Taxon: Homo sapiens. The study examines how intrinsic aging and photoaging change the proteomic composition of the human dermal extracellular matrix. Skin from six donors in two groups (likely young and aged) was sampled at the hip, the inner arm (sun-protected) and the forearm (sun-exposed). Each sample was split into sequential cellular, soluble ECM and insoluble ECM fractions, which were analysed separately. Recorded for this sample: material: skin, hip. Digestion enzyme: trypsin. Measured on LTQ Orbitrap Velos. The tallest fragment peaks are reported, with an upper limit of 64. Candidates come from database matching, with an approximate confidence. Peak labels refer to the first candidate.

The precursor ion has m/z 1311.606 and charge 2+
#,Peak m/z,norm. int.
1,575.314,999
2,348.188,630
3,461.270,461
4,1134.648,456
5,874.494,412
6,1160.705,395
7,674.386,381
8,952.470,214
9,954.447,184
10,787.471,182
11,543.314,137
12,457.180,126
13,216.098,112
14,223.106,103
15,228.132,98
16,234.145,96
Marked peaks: 234.145 (y2), 348.188 (y4), 461.270 (y5), 575.314 (y6), 674.386 (y7), 787.471 (y8), 874.494 (y9), 228.132 (internal NL)
Potential peptides:
1. FSSC[+57.0215]GGGGGSFGAGGGFGSRSLVNLGGSK picked at isotope +1	0.80
2. FSSC[+57.0215]GGGGGSFGAGGGFGSRSLVN[+0.9840]LGGSK	0.10
Protein match: Keratin, type II cytoskeletal 1 (KRT1, P04264) | Location: 46-74 | Neutral mass: 2621.197 Da (M+1 peak)